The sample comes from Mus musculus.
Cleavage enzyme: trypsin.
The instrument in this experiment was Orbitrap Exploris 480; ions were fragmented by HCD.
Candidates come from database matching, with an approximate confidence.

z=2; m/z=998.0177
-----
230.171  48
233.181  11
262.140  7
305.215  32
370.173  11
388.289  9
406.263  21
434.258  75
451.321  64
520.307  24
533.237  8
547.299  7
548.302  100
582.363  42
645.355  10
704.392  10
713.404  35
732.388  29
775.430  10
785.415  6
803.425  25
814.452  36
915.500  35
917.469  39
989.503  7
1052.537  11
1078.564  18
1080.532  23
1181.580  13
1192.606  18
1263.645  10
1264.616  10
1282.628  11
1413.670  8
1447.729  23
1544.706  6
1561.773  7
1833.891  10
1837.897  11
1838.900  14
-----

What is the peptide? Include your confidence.
[TMTpro]-ENPSANYTTMMK[TMTpro]
Conf.: very strong, 99%
Other possibilities: -

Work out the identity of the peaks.
whole tag	305.215
int. NPSA	370.173
a1	406.263
b1	434.258
y1	451.321
a2	520.307
int. PSANY	533.237
b2	548.302
y2	582.363
b3	645.355
a4	704.392
y3	713.404
b4	732.388
a5	775.430
b5-H2O	785.415
b5	803.425
y4	814.452
y5	915.500
b6	917.469
p-NH3^2	989.503
a7	1052.537
y6	1078.564
b7	1080.532
b8	1181.580
y7	1192.606
y8	1263.645
b9-H2O	1264.616
b9	1282.628
b10	1413.670
y10	1447.729
b11	1544.706
y11	1561.773

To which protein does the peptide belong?
Sulfotransferase 1 family member D1 (Sult1d1, Q3UZZ6), residues 234 to 245.

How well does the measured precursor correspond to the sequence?
Calc. m/z 998.0122, error +5.5 ppm.